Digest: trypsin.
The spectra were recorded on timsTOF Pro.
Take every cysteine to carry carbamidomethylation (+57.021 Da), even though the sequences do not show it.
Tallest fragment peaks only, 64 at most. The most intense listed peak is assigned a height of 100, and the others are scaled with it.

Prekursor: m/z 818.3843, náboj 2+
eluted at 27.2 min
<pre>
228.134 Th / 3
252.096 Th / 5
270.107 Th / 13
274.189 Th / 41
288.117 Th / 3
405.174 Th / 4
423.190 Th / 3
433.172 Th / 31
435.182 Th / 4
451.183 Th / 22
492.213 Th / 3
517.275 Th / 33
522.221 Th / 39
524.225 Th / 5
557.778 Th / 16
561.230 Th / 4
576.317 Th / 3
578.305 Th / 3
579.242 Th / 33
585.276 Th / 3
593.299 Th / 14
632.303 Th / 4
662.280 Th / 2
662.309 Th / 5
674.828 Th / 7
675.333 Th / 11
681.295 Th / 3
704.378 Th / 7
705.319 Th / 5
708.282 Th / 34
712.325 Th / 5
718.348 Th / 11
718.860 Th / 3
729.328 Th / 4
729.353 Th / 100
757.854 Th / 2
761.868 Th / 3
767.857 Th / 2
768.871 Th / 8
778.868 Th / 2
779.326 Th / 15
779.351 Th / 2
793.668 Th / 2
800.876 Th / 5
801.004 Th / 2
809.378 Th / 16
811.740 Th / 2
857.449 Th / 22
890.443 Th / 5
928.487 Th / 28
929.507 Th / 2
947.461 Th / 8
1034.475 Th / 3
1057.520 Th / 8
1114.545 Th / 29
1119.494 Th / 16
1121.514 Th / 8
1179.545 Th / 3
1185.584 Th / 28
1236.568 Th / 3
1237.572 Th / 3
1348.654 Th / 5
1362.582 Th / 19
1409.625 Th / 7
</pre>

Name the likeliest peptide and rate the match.
[Acetyl]-GTSYAGEAKPDQDVR [99%]

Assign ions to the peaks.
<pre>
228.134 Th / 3 ?
252.096 Th / 5 ?
270.107 Th / 13 b3-H2O
274.189 Th / 41 y2
288.117 Th / 3 b3
405.174 Th / 4 ?
423.190 Th / 3 a4
433.172 Th / 31 b4-H2O
435.182 Th / 4 ?
451.183 Th / 22 b4
492.213 Th / 3 ?
517.275 Th / 33 y4
522.221 Th / 39 b5
524.225 Th / 5 ?
557.778 Th / 16 y10++
561.230 Th / 4 b6-H2O
576.317 Th / 3 ?
578.305 Th / 3 ?
579.242 Th / 33 b6
585.276 Th / 3 ?
593.299 Th / 14 y11++
632.303 Th / 4 y5
662.280 Th / 2 ?
662.309 Th / 5 ?
674.828 Th / 7 y12++
675.333 Th / 11 y12++ iso1
681.295 Th / 3 ?
704.378 Th / 7 ?
705.319 Th / 5 ?
708.282 Th / 34 b7
712.325 Th / 5 y6-NH3
718.348 Th / 11 y13++
718.860 Th / 3 ?
729.328 Th / 4 ?
729.353 Th / 100 y6
757.854 Th / 2 ?
761.868 Th / 3 ?
767.857 Th / 2 ?
768.871 Th / 8 y14++
778.868 Th / 2 ?
779.326 Th / 15 b8
779.351 Th / 2 ?
793.668 Th / 2 ?
800.876 Th / 5 ?
801.004 Th / 2 ?
809.378 Th / 16 parent-H2O++
811.740 Th / 2 ?
857.449 Th / 22 y7
890.443 Th / 5 ?
928.487 Th / 28 y8
929.507 Th / 2 ?
947.461 Th / 8 ?
1034.475 Th / 3 ?
1057.520 Th / 8 y9
1114.545 Th / 29 y10
1119.494 Th / 16 b11
1121.514 Th / 8 ?
1179.545 Th / 3 ?
1185.584 Th / 28 y11
1236.568 Th / 3 ?
1237.572 Th / 3 ?
1348.654 Th / 5 y12
1362.582 Th / 19 b13
1409.625 Th / 7 ?
</pre>